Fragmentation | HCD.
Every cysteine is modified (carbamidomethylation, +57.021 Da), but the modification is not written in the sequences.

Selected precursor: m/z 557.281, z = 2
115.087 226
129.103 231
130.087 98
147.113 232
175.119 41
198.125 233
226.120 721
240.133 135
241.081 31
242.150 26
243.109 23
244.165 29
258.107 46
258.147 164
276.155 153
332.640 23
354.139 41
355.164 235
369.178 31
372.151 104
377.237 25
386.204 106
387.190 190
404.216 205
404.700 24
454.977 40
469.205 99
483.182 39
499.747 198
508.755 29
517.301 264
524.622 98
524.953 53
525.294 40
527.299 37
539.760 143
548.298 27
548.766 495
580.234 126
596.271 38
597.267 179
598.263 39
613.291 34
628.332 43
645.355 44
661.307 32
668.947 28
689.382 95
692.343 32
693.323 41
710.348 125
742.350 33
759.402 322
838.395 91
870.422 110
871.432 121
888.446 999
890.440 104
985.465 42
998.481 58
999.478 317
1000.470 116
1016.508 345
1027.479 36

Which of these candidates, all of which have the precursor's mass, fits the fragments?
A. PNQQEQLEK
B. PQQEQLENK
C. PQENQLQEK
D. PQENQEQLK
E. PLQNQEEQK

Answer: C

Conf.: confident, 99%
Ion assignments: y1-H2O = 129.10; y1-NH3 = 130.09; y1 = 147.11; a2 = 198.13; b2 = 226.12; internal QL = 242.15; internal NQ = 243.11; internal QE = 258.11; y2-H2O = 258.15; y2 = 276.16; b3 = 355.16; internal QEN = 372.15; y3-H2O = 386.20; y3-NH3 = 387.19; y3 = 404.22; b4 = 469.21; y8-H2O²⁺ = 499.75; y8²⁺ = 508.76; y4 = 517.30; parent-NH3²⁺ = 548.77; b5-NH3 = 580.23; b5 = 597.27; y5-NH3 = 628.33; y5 = 645.36; b6-H2O = 692.34; b6-NH3 = 693.32; b6 = 710.35; y6 = 759.40; b7 = 838.40; y7-H2O = 870.42; y7-NH3 = 871.43; y7 = 888.45; y8-H2O = 998.48; y8-NH3 = 999.48; y8 = 1016.51